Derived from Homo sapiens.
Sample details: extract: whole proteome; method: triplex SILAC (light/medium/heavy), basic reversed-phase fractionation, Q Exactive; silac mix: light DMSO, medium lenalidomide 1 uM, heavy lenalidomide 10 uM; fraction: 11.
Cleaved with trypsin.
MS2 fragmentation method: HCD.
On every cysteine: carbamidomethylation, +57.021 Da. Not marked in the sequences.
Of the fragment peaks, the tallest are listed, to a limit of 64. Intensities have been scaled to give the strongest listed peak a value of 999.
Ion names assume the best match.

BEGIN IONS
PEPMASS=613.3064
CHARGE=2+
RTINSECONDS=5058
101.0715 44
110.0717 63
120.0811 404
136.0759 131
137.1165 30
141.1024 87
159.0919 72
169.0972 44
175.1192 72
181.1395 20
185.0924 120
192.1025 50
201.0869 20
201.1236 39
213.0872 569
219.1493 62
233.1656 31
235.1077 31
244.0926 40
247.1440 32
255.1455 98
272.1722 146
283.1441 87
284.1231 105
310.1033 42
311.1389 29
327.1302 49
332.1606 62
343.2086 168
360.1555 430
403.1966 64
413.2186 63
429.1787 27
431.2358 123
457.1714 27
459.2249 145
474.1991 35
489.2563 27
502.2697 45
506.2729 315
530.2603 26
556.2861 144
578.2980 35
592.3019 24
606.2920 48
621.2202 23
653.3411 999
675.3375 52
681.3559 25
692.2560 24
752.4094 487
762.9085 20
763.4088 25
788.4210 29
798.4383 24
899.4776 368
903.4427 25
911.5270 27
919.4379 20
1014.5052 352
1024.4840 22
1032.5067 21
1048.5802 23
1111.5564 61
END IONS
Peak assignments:
y1 +R 175.1192
y2 +P 272.1722
y3 +A 343.2086
y4 +Y 506.2729
y5 +F 653.3411
y6 +V 752.4094
y7 +F 899.4776
y8 +D 1014.5052
y9 +P 1111.5564
y9 2+ 556.2861
b3 +[Carbamyl]-APD 327.1302
b4 +F 474.1991
y2-NH3 255.1455
int. AP-CO 141.1024
int. AP 169.0972
int. PD-CO 185.0924
int. PD 213.0872
int. FV-CO 219.1493
int. YA 235.1077
int. FV 247.1440
int. FY-CO 283.1441
int. FY 311.1389
int. YAP 332.1606
int. PDF 360.1555
int. PDFV 459.2249
int. PDFVF 606.2920
imm F 120.0811
imm Y 136.0759
Peptide: [Carbamyl]-APDFVFYAPR
Confidence in the match: near certain, 99%
Next best: none found
Modifications: carbamylation on the N-terminus
Precursor error: +4.5 ppm
Bond coverage: 9 of 9
Observed mass: 1224.598 Da